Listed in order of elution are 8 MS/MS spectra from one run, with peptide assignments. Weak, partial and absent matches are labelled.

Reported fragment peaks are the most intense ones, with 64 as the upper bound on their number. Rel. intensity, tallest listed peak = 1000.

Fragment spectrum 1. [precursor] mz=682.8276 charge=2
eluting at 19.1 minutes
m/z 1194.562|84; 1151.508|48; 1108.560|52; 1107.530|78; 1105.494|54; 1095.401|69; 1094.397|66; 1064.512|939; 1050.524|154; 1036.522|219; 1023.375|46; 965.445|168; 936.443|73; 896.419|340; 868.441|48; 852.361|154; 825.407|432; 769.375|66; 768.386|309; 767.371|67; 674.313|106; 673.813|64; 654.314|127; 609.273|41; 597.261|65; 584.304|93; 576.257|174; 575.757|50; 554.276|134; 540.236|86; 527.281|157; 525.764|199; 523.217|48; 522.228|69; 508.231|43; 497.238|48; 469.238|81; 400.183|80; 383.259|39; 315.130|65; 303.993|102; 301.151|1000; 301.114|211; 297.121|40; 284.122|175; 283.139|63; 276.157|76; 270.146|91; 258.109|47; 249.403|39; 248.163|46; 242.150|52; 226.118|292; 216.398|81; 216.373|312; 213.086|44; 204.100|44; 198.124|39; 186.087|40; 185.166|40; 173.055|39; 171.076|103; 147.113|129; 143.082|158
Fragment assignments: 143.082 a2, 147.113 y1, 171.076 b2, 242.150 y2-H2O, 258.109 b3, 283.139 internal GPQ, 284.122 internal P[Oxidation]GP[Oxidation], 297.121 b4-H2O, 315.130 b4, 522.228 b6-H2O, 523.217 b6-NH3, 525.764 y11^2+, 527.281 y5, 540.236 b6, 554.276 y12^2+, 584.304 y6, 597.261 b7, 654.314 y14^2+, 673.813 precursor-H2O^2+, 674.313 precursor-NH3^2+, 768.386 y8, 825.407 y9, 936.443 y10-NH3, 1050.524 y11, 1105.494 b13, 1107.530 y12, 1194.562 y13
Rank 1: GP[Oxidation]SGPQGPSGPP[Oxidation]GP[Oxidation]K (65%); alternatively GP[Oxidation]SGPQGPSGP[Oxidation]P[Oxidation]GPK (5%); alternatively something unlisted (30%)
Localization is not certain.
Observed mass: 1363.641 Da

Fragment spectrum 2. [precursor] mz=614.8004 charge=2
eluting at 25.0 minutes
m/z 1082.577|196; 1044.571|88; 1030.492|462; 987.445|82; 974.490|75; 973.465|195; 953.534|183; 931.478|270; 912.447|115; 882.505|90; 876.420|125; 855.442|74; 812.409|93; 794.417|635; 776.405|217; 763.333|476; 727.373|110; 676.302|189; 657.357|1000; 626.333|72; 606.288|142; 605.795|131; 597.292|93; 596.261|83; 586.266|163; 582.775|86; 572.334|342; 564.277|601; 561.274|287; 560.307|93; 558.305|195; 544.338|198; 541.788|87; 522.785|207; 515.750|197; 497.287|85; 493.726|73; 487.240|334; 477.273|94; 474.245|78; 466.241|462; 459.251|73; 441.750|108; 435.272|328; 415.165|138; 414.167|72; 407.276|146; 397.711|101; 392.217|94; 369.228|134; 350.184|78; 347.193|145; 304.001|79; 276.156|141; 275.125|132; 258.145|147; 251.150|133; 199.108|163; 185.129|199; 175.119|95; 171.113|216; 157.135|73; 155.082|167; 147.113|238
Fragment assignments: 171.113 a2, 199.108 b2, 474.245 y4, 487.240 y9^2+, 515.750 y10^2+, 561.274 y5, 564.277 y11^2+, 605.795 precursor-H2O^2+, 606.288 precursor-NH3^2+, 676.302 y6, 763.333 y7, 876.420 y8, 973.465 y9, 1030.492 y10
Rank 1: TPGPLSDSGNRQ (99%)
Modified residues: none
Calculated mass: 1227.5844 Da
Bond coverage: 8 of 11
Organism: Bos taurus
Observed mass: 1227.586 Da

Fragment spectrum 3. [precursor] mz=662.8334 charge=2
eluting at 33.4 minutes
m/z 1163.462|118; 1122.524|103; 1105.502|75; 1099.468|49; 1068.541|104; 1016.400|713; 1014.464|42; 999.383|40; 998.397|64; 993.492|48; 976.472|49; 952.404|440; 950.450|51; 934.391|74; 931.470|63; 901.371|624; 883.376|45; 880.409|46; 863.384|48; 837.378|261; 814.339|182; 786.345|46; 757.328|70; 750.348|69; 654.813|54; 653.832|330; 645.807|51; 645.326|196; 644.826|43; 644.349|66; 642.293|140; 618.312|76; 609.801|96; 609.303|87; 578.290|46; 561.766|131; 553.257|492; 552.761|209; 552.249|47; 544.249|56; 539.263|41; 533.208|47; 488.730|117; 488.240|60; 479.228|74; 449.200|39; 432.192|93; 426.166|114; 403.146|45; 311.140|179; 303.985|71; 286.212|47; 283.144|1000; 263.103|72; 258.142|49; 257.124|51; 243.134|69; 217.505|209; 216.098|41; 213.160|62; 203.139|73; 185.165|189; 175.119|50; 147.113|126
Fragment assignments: 203.139 y2, 257.124 b2, 432.192 b8-NH3^2+, 488.240 b9-H2O^2+, 488.730 b9-NH3^2+, 552.761 b10-H2O^2+, 553.257 b10-NH3^2+, 561.766 b10^2+, 609.303 b11-H2O^2+, 609.801 b11-NH3^2+, 618.312 b11^2+, 653.832 precursor-H2O^2+, 863.384 b8-NH3, 880.409 b8, 931.470 y9, 976.472 b9-NH3, 993.492 b9, 1068.541 y10, 1105.502 b10-NH3, 1122.524 b10
Rank 1: QQHSRDGALELA (99%)
Modified residues: none
Calculated mass: 1323.6531 Da
Bond coverage: 6 of 11
Observed mass: 1323.652 Da

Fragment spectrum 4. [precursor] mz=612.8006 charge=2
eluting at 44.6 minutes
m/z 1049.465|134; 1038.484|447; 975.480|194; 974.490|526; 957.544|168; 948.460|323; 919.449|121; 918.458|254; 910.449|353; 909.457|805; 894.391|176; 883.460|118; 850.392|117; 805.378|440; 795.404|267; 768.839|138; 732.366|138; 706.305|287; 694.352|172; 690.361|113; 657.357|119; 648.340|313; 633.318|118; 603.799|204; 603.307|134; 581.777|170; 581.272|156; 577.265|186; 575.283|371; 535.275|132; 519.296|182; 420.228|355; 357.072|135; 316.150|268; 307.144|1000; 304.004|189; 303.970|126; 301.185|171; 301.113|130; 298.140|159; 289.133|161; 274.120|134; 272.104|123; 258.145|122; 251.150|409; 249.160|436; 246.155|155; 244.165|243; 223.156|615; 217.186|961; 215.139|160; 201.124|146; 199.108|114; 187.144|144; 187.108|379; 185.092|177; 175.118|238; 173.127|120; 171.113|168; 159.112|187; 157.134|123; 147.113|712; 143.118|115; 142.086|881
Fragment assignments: 147.113 y1, 159.112 a1, 289.133 b4^2+, 298.140 b2-H2O, 307.144 y2, 316.150 b2, 420.228 y3, 519.296 y4, 577.265 b4, 603.799 precursor-H2O^2+, 648.340 y5, 706.305 b5, 795.404 y6, 805.378 b6, 909.457 y7, 918.458 b7, 1038.484 y8
Rank 1: K[Carboxymethyl]ENFEVLC[Carbamidomethyl]K (75%); alternatively something unlisted (25%)
Observed mass: 1223.587 Da

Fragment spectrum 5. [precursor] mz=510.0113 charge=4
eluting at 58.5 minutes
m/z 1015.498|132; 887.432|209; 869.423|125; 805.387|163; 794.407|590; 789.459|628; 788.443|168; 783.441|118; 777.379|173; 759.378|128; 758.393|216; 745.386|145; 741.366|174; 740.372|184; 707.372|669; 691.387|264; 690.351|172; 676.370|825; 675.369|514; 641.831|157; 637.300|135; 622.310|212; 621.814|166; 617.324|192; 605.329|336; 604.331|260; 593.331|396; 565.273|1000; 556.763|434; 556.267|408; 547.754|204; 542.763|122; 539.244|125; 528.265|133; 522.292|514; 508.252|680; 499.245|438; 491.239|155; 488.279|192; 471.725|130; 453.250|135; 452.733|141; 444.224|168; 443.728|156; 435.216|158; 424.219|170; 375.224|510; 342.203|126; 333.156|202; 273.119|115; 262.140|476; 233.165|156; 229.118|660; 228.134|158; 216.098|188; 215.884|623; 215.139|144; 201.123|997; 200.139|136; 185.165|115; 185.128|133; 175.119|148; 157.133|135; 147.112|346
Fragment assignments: 147.112 y1, 200.139 internal NL-CO, 201.123 internal LS, 215.139 a2, 228.134 internal NL, 229.118 internal LD, 262.140 y2, 273.119 internal SNA, 333.156 internal NAF, 375.224 y3, 435.216 b7-H2O^2+, 444.224 b7^2+, 499.245 b4-H2O, 508.252 b8^2+, 522.292 y4, 556.267 b9-H2O^2+, 556.763 b9-NH3^2+, 565.273 b9^2+, 593.331 y5, 621.814 b10^2+, 622.310 b10^2+ isotope, 690.351 y6-NH3, 707.372 y6, 741.366 b6-NH3, 758.393 b6, 777.379 y7-NH3, 794.407 y7, 869.423 b7-H2O, 887.432 b7, 1015.498 b8
Rank 1: ELHHLQEQNLSNAFLDK with an M+1 precursor (99%)
Modified residues: none
Calculated mass: 2035.0123 Da
Bond coverage: 11 of 16
Organism: Bos taurus
Observed mass: 2036.016 Da (M+1 peak)

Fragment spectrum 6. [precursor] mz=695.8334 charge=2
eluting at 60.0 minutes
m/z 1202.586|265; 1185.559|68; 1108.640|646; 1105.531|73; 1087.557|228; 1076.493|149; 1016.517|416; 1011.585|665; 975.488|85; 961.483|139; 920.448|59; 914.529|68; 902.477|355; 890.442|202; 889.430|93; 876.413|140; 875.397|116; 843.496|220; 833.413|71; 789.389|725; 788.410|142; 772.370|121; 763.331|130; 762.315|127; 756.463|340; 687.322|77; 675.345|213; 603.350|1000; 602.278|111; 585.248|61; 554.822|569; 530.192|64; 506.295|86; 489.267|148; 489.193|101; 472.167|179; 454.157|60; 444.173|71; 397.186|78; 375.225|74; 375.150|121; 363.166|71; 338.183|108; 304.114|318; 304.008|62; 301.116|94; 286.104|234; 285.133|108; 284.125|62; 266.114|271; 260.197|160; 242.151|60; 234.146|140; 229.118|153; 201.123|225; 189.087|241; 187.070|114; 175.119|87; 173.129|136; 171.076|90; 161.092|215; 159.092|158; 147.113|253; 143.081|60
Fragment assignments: 147.113 y1, 159.092 immonium W, 161.092 a2, 171.076 b2-H2O, 187.070 internal DA, 189.087 b2, 201.123 internal N[Deamidated]L-CO, 229.118 internal N[Deamidated]L, 260.197 y2, 286.104 b3-H2O, 301.116 internal DAN, 304.114 b3, 375.150 b4, 375.225 y3, 472.167 b5-NH3, 489.193 b5, 489.267 y4, 585.248 b6-NH3, 602.278 b6, 675.345 y5, 687.322 precursor-NH3^2+, 772.370 y6-NH3, 789.389 y6, 902.477 y7, 1016.517 y8, 1087.557 y9, 1185.559 y10-NH3, 1202.586 y10
Rank 1: TSDANINWNN[Deamidated]LK (95%)
Modified residues: deamidation on N10
Calculated mass: 1389.6525 Da
Bond coverage: 10 of 11
Organism: Bos taurus
Observed mass: 1389.652 Da

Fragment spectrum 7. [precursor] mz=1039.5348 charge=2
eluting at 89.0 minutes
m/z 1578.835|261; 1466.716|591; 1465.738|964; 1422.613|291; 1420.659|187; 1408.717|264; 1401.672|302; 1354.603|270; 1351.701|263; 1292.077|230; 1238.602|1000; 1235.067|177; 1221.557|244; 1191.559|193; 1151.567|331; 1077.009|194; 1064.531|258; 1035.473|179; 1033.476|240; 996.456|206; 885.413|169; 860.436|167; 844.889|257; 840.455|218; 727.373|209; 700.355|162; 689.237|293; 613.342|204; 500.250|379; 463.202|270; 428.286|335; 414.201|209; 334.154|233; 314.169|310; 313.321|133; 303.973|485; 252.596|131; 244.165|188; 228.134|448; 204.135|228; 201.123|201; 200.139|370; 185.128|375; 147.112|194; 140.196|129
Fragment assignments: 147.112 y1, 185.128 b2, 201.123 internal IS, 228.134 internal LGG, 314.169 b3, 428.286 y4, 500.250 b4, 613.342 b5, 727.373 b7, 840.455 b8, 1064.531 y11, 1151.567 y12, 1221.557 y13-NH3, 1238.602 y13, 1351.701 y14, 1408.717 y15, 1465.738 y16, 1578.835 y17
Rank 1: ALEWLGGISSGGSTGYNPALK (75%); alternatively something unlisted (25%)
Observed mass: 2077.055 Da

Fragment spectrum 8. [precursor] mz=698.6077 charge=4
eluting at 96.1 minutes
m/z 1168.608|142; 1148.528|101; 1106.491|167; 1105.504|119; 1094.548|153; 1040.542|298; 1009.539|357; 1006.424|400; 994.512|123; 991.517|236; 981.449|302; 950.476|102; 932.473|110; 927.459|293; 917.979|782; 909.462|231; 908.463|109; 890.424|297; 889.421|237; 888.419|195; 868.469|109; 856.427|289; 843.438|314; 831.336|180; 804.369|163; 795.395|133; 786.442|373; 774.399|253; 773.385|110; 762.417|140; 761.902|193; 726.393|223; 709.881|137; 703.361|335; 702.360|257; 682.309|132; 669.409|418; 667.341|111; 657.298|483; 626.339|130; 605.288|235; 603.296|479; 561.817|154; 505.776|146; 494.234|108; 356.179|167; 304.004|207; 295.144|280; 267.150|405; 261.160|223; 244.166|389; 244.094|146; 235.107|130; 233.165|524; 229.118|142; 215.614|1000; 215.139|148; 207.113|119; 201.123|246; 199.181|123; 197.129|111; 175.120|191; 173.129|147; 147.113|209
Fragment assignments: 147.113 y1, 244.094 internal GGE, 267.150 y2-NH3, 494.234 b5, 561.817 y9^2+, 626.339 y10^2+, 657.298 b6, 726.393 y12^2+, 761.902 y13^2+, 804.369 b7, 843.438 y14^2+, 950.476 y16^2+, 991.517 y8-H2O, 1006.424 b9, 1009.539 y8, 1105.504 b10
Rank 1: HGGELYFSDVYASLELPEEIRTHK with an M+1 precursor (90%)
Modified residues: none
Calculated mass: 2789.3661 Da
Bond coverage: 12 of 23
Organism: Bos taurus
Observed mass: 2790.402 Da (M+1 peak)

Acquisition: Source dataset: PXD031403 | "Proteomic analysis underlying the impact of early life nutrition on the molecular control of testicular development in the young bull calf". Material from Bos taurus was analysed. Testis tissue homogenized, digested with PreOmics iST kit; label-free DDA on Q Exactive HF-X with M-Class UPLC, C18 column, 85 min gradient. Recorded for this sample: material: testes parenchyma. For digestion, trypsin was used. Fragmentation used: HCD.